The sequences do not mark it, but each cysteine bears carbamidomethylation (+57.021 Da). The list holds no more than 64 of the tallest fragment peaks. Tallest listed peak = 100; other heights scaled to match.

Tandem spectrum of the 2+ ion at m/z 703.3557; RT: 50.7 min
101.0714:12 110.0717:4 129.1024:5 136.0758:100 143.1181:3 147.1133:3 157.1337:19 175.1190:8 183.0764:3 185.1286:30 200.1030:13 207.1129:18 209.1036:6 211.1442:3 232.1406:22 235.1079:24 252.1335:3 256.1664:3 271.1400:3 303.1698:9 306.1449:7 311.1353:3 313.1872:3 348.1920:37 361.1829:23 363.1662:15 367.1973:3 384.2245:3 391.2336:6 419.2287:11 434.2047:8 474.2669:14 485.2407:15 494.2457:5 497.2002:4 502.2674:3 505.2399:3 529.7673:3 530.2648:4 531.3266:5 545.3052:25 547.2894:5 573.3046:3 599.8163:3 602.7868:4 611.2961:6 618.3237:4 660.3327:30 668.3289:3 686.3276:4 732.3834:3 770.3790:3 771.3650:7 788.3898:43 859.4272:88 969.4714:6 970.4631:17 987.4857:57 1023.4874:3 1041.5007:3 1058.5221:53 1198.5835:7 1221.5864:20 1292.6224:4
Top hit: LAYAQAQDAIEGR
Assignment confidence: near certain
Not ruled out: none close
Matched intensity: 89%
Bond coverage: 12 of 12
Protein: Ribonuclease R (rnr, A0A3G8MCF2)
Position in protein: 399-411
Order taken from the database: none
Assignments: 101.0714: imm. Q | 136.0758: imm. Y | 157.1337: a2 | 175.1190: y1 | 185.1286: b2 | 200.1030: internal AQ | 207.1129: internal AY-CO | 232.1406: y2 | 235.1079: internal AY | 271.1400: internal AQA | 306.1449: internal AYA | 348.1920: b3 | 361.1829: y3 | 363.1662: internal YAQ | 391.2336: a4 | 419.2287: b4 | 434.2047: internal AYAQ | 474.2669: y4 | 485.2407: y9-H2O++ | 494.2457: y9++ | 529.7673: y10++ | 530.2648: b5-NH3 | 545.3052: y5 | 547.2894: b5 | 602.7868: y11-NH3++ | 611.2961: y11++ | 618.3237: b6 | 660.3327: y6 | 770.3790: y7-H2O | 771.3650: y7-NH3 | 788.3898: y7 | 859.4272: y8 | 969.4714: y9-H2O | 970.4631: y9-NH3 | 987.4857: y9 | 1041.5007: y10-NH3 | 1058.5221: y10 | 1221.5864: y11 | 1292.6224: y12

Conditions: Origin (species): Methylocystis hydrogenophila. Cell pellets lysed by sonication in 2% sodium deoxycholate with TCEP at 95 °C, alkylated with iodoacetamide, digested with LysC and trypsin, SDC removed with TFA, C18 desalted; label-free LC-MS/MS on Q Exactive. Conditions of this sample: strain: SC2; material: cells. Peptides were generated by digestion with trypsin. Mass spectrometer: Q Exactive.